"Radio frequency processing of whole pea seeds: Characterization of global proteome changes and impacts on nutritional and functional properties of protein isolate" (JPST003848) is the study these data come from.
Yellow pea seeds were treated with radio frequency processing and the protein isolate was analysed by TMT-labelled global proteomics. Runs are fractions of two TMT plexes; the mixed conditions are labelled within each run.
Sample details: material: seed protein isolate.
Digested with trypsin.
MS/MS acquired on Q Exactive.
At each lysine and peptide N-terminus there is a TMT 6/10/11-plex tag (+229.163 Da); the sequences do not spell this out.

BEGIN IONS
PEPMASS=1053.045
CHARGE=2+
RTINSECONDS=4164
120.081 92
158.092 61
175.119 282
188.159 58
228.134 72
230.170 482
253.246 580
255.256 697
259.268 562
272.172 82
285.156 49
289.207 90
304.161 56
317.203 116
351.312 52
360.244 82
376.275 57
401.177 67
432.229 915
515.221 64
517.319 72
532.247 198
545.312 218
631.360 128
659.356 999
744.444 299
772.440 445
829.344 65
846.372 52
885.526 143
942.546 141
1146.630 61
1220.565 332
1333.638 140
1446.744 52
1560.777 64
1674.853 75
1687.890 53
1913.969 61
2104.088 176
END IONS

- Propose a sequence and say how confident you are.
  {"SDLNLIGFGINAENNER": "firm"}

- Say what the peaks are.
  659.356 is b4 | 432.229 is b2 | 230.170 is whole tag | 772.440 is b5 | 1220.565 is y11 | 744.444 is a5 | 175.119 is y1 | 545.312 is b3 | 532.247 is y4 | 885.526 is b6 | 942.546 is b7 | 1333.638 is y12 | 631.360 is a4 | 317.203 is b1 | 120.081 is imm F | 289.207 is a1 | 228.134 is int. LN | 517.319 is a3 | 401.177 is y3-NH3 | 829.344 is y7-NH3 | 1560.777 is y14 | 515.221 is y4-NH3 | 1146.630 is b9 | 158.092 is y1-NH3 | 304.161 is y2 | 1687.890 is b14 | 846.372 is y7 | 1446.744 is y13 | 285.156 is int. GIN

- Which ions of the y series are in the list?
  y1, y2, y4, y7, y11, y12, y13 and y14.

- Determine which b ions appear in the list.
  b1, b2, b3, b4, b5, b6, b7, b9 and b14.